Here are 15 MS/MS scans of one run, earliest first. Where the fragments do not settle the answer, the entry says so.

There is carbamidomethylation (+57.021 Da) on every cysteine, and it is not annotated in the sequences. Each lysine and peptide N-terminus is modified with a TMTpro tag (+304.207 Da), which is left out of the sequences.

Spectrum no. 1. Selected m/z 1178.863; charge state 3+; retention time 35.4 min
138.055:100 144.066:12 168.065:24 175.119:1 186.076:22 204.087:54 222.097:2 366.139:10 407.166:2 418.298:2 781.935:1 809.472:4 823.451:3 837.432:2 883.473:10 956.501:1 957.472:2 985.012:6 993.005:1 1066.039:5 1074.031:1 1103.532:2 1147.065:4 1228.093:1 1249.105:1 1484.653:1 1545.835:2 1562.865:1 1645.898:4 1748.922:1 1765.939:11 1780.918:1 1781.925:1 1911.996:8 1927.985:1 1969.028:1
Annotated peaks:
mz,ion
175.119,y1 +R
418.298,b1 +L
809.472,b4 +YLD
138.055,oxonium HexNAc fragment
144.066,oxonium HexNAc fragment
168.065,oxonium HexNAc-2H2O
186.076,oxonium HexNAc-H2O
204.087,oxonium HexNAc
366.139,oxonium HexHexNAc
781.935,Y0^2
883.473,Y1^2
956.501,Y1+Fuc^2
985.012,Y2^2
1066.039,Y3^2
1147.065,Y4^2
1228.093,Y5^2
1562.865,Y0
1765.939,Y1
1911.996,Y1+Fuc
1969.028,Y2
ID: LYLDHNN[Glycan:HexNAc5Hex5Fuc1]LTR - 0.90

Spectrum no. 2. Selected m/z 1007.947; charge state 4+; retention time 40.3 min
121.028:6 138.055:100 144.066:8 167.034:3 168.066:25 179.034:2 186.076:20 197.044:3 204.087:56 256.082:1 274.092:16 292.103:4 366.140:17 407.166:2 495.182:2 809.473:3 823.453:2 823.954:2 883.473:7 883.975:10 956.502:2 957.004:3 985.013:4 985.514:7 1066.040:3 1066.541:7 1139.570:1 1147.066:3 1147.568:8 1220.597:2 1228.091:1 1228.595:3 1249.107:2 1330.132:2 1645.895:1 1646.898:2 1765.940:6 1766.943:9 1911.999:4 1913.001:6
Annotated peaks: none
ID: none found

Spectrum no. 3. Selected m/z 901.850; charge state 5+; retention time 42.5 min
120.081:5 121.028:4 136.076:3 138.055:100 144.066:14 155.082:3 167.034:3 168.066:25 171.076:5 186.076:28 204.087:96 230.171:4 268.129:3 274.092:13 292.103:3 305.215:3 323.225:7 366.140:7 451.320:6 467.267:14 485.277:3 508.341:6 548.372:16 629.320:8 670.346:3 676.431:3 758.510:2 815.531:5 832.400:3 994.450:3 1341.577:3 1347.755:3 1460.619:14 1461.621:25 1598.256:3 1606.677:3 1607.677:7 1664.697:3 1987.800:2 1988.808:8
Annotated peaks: none
ID: no reliable match

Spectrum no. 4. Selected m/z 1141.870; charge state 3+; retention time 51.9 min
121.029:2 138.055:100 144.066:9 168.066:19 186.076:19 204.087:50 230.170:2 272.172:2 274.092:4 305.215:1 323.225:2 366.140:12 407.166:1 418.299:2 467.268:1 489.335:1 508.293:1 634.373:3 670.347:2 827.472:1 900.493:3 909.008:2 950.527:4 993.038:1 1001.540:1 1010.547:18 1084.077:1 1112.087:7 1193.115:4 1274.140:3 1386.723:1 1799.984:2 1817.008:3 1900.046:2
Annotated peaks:
mz,ion
272.172,y2 +PR
827.472,y8
418.299,b1 +I
634.373,b3 +TD
138.055,oxonium HexNAc fragment
144.066,oxonium HexNAc fragment
168.066,oxonium HexNAc-2H2O
186.076,oxonium HexNAc-H2O
204.087,oxonium HexNAc
366.140,oxonium HexHexNAc
909.008,Y0^2
1010.547,Y1^2
1112.087,Y2^2
1193.115,Y3^2
1274.140,Y4^2
1817.008,Y0
305.215,cleaved tag
ID: ITDIENGSLANIPR with an N-glycan of about 1607 Da, composition not settled - 0.90

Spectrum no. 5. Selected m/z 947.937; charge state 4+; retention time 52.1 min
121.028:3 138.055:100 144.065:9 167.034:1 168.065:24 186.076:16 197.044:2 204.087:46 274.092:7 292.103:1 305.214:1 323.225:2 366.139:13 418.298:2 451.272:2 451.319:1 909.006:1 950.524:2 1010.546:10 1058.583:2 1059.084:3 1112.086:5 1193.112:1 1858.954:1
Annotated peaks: none
ID: none found

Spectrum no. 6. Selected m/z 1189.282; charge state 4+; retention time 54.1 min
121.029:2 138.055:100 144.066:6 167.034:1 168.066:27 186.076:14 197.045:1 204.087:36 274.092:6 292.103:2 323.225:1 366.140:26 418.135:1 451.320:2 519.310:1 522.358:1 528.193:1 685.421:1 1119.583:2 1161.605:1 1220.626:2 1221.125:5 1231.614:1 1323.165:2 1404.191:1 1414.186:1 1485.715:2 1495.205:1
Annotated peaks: none
ID: unidentified

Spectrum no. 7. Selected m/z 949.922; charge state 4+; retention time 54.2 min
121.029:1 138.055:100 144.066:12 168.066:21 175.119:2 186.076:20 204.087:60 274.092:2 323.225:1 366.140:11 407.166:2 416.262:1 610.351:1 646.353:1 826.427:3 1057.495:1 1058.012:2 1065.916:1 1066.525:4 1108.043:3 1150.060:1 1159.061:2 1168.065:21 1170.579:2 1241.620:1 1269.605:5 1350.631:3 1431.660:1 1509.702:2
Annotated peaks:
mz,ion
175.119,y1 +R
416.262,y3 +QI
646.353,y5 +TE
610.351,b3 +GTF
826.427,b5 +TD
1057.495,b7 +CA
1170.579,b8 +L
1241.620,b9 +A
138.055,oxonium HexNAc fragment
144.066,oxonium HexNAc fragment
168.066,oxonium HexNAc-2H2O
186.076,oxonium HexNAc-H2O
204.087,oxonium HexNAc
366.140,oxonium HexHexNAc
1066.525,Y0^2
1168.065,Y1^2
1269.605,Y2^2
1350.631,Y3^2
1431.660,Y4^2
ID: GTFTDCALAN[Glycan:HexNAc5Hex4]MTEQIR at M+1 - 0.90

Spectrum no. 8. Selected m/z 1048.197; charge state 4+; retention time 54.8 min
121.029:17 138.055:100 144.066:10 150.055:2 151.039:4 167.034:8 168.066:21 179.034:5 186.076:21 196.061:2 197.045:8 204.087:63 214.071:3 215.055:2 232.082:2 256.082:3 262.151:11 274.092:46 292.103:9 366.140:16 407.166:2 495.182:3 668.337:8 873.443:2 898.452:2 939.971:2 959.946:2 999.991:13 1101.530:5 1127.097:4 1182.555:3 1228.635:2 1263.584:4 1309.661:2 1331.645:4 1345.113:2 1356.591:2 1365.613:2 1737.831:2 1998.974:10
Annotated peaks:
mz,ion
262.151,y2 +SR
668.337,y6
1101.530,y10
138.055,oxonium HexNAc fragment
144.066,oxonium HexNAc fragment
168.066,oxonium HexNAc-2H2O
186.076,oxonium HexNAc-H2O
204.087,oxonium HexNAc
366.140,oxonium HexHexNAc
898.452,Y0^2
999.991,Y1^2
1182.555,Y3^2
1263.584,Y4^2
1998.974,Y1
ID: FENQTGFPPPDSR carrying about 2394 Da of N-glycan of unsettled composition - 0.90

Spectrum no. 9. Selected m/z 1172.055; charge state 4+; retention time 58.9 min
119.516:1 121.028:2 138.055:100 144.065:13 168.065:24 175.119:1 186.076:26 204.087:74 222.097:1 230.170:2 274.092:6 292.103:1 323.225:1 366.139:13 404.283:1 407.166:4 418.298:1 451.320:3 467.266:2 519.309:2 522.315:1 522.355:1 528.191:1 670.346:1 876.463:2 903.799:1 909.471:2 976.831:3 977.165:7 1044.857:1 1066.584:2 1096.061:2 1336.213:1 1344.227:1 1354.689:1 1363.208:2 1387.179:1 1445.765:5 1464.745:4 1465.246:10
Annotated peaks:
mz,ion
175.119,y1 +R
522.315,y4 +PHL
1464.745,y14
876.463,y17^2 +SIS
418.298,b1 +L
138.055,oxonium HexNAc fragment
144.065,oxonium HexNAc fragment
168.065,oxonium HexNAc-2H2O
186.076,oxonium HexNAc-H2O
204.087,oxonium HexNAc
274.092,oxonium NeuAc-H2O
292.103,oxonium NeuAc
366.139,oxonium HexHexNAc
528.191,oxonium Hex2HexNAc
1344.227,Y0^2
1445.765,Y1^2
ID: LGLSFNSISAVDN[Glycan:HexNAc6Hex3NeuAc1]GSLANTPHLR at M+2 - 0.90

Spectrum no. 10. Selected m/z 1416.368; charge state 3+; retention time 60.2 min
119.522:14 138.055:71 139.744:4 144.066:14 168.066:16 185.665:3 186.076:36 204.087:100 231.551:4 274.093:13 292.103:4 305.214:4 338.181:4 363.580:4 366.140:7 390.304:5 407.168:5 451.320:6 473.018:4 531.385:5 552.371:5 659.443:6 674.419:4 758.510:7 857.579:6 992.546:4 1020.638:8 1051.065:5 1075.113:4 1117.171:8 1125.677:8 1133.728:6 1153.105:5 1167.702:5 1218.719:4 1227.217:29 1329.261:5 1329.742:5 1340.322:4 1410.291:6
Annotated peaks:
mz,ion
451.320,y1 +K
552.371,y2 +T
531.385,b2 +LL
659.443,b3 +Q
758.510,b4 +V
857.579,b5 +V
1020.638,b6 +Y
1133.728,b7 +L
390.304,a1
138.055,oxonium HexNAc fragment
144.066,oxonium HexNAc fragment
168.066,oxonium HexNAc-2H2O
186.076,oxonium HexNAc-H2O
204.087,oxonium HexNAc
274.093,oxonium NeuAc-H2O
292.103,oxonium NeuAc
366.140,oxonium HexHexNAc
1125.677,Y0^2
1227.217,Y1^2
338.181,int(LHS)
305.214,cleaved tag
ID: LLQVVYLHSNN[Glycan:HexNAc6Hex3NeuAc1]ITK at M+1 - 0.90

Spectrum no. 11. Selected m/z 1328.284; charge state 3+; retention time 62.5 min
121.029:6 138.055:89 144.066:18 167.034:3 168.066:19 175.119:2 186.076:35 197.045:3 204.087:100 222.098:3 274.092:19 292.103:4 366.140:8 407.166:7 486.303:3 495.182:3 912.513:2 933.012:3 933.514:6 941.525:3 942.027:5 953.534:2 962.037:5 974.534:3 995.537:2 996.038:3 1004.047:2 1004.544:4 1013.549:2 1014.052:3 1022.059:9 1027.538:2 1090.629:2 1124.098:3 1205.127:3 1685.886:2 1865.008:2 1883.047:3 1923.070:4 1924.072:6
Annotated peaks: none
ID: unknown

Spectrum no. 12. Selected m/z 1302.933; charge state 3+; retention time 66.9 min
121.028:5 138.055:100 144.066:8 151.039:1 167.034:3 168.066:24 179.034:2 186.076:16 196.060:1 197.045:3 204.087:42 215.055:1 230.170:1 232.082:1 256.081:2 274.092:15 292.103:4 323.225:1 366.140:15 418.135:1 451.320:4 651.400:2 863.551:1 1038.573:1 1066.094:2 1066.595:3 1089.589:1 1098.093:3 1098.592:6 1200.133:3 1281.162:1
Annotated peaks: none
ID: no confident match

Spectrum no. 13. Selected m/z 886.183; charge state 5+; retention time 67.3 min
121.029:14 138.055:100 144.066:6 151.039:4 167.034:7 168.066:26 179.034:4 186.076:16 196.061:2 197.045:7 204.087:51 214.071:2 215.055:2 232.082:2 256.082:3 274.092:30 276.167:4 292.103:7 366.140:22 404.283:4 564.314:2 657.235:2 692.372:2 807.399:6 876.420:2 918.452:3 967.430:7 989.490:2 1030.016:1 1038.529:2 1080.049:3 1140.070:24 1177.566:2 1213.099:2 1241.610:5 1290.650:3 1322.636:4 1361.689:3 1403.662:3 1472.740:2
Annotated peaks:
mz,ion
276.167,y2 +TR
404.283,b1 +V
564.314,b2 +C
692.372,b3 +Q
807.399,b4 +D
967.430,b5 +C
1177.566,b7 +PL
1290.650,b8 +L
1361.689,b9 +A
138.055,oxonium HexNAc fragment
144.066,oxonium HexNAc fragment
168.066,oxonium HexNAc-2H2O
186.076,oxonium HexNAc-H2O
204.087,oxonium HexNAc
274.092,oxonium NeuAc-H2O
292.103,oxonium NeuAc
366.140,oxonium HexHexNAc
657.235,oxonium HexHexNAcNeuAc
1038.529,Y0^2
1140.070,Y1^2
1213.099,Y1+Fuc^2
1241.610,Y2^2
1322.636,Y3^2
1403.662,Y4^2
ID: VCQDCPLLAPLN[Glycan:HexNAc4Hex5Fuc1NeuAc2]DTR - 0.90

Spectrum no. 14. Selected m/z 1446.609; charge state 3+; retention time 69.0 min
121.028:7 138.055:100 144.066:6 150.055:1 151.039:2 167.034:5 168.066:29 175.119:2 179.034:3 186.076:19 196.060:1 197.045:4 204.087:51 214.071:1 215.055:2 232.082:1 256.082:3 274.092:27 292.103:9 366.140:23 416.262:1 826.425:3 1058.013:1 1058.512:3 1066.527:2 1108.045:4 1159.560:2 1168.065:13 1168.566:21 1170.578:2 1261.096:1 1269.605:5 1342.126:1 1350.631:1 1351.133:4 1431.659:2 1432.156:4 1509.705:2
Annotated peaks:
mz,ion
175.119,y1 +R
416.262,y3 +QI
826.425,b5
1170.578,b8 +CAL
1058.512,y9-NH3
138.055,oxonium HexNAc fragment
144.066,oxonium HexNAc fragment
168.066,oxonium HexNAc-2H2O
186.076,oxonium HexNAc-H2O
204.087,oxonium HexNAc
274.092,oxonium NeuAc-H2O
292.103,oxonium NeuAc
366.140,oxonium HexHexNAc
1066.527,Y0^2
1168.065,Y1^2
1269.605,Y2^2
1350.631,Y3^2
1431.659,Y4^2
1168.566,Y1^2 13C
1351.133,Y3^2 13C
1432.156,Y4^2 13C
ID: GTFTDCALAN[Glycan:HexNAc4Hex5NeuAc2]MTEQIR at M+1 - 0.90

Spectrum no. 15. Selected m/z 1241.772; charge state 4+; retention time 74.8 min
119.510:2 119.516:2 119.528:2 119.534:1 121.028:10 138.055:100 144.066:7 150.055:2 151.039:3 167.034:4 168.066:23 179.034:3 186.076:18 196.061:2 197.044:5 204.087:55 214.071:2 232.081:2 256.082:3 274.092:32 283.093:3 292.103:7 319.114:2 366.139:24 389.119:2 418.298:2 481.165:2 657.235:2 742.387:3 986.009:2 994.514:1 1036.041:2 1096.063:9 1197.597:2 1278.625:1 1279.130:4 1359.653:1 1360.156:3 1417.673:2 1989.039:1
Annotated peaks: none
ID: no reliable match

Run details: In terms of species, the sample is from Homo sapiens. Proteolysis: trypsin. Instrument: Orbitrap Ascend, HCD.